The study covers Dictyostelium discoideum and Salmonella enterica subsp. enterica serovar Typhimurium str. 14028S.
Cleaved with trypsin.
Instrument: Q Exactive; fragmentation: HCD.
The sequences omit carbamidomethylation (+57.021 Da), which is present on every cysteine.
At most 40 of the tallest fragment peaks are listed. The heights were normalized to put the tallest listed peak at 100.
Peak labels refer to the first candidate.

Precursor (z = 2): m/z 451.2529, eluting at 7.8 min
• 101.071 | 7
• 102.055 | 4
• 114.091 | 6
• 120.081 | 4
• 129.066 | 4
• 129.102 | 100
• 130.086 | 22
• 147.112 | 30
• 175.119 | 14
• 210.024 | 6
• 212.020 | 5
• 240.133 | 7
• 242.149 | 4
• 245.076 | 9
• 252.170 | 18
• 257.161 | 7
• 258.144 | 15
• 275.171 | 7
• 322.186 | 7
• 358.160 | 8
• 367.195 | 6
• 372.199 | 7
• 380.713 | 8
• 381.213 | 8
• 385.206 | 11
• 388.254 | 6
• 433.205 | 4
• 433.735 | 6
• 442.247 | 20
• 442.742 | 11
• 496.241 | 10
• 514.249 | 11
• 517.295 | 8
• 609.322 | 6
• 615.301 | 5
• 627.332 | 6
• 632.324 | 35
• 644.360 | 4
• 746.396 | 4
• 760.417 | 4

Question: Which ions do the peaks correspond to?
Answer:
101.071 imm(Q)
102.055 imm(E)
114.091 a1
129.102 y1-H2O
130.086 y1-NH3
147.112 y1
242.149 int. LQ
245.076 int. DE
252.170 b2-H2O
257.161 y2-H2O
258.144 y2-NH3
275.171 y2
358.160 int. DEL
367.195 b3-H2O
372.199 y6-NH3 2+
380.713 y6 2+
385.206 b3
388.254 y3
442.247 parent-H2O 2+
442.742 parent-NH3 2+
496.241 b4-H2O
514.249 b4
517.295 y4
609.322 b5-H2O
615.301 y5-NH3
627.332 b5
632.324 y5
760.417 y6

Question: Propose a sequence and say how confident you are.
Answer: (+27.99)-IKDELQK
ID confidence: highly likely, 85%

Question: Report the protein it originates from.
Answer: Myosin-2 heavy chain (mhcA, P08799, Dictyostelium discoideum), residues 976 to 982.

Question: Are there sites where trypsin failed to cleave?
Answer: Count: 1. Location: after K2.

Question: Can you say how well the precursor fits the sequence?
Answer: -0.4 ppm, based on a calculated m/z of 451.2531.

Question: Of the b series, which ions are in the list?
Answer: b3, b4 and b5.